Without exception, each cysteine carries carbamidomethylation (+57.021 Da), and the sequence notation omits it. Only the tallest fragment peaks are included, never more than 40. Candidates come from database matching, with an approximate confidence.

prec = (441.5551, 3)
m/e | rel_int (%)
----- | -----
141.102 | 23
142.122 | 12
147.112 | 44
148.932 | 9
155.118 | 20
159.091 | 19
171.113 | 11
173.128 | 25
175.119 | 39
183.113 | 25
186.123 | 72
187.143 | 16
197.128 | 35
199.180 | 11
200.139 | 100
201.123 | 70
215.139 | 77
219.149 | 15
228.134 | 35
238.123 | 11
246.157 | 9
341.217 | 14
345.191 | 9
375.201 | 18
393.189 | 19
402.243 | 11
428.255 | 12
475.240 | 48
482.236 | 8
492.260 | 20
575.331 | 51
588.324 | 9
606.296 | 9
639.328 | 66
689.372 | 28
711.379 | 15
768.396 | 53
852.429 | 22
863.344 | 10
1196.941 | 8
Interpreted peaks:
175.12,y1
200.14,a2
228.13,b2
238.12,y3^2+
345.19,y5^2+
475.24,y3
482.24,y7-18^2+
588.32,y4
689.37,y5
852.43,y6
Putative peptide: NLNEYTIHYR - 99%
Calculated mass: 1321.6415 Da; Precursor mass error: +1.5 ppm; Bond coverage: 6 of 9; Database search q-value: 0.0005; Protein: Protein let-418 (let-418, G5EBZ4); Stretches of unproven order: N1-L2, N3-E4, H8-Y9

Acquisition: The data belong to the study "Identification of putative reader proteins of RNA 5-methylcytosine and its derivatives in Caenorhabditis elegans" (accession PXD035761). This sample is of Caenorhabditis elegans origin. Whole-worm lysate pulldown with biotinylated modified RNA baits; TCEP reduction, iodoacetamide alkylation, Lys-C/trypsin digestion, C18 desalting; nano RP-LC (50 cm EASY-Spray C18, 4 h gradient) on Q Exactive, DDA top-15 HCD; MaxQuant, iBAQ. Recorded for this sample: material: whole worm lysate, RNA bait pulldown; time: gravid adult; medium: NGM plates with E. coli HB101. The enzyme used for digestion was trypsin. MS instrument: Q Exactive. Fragments with a clear isotope pattern were recalculated as singly charged ions.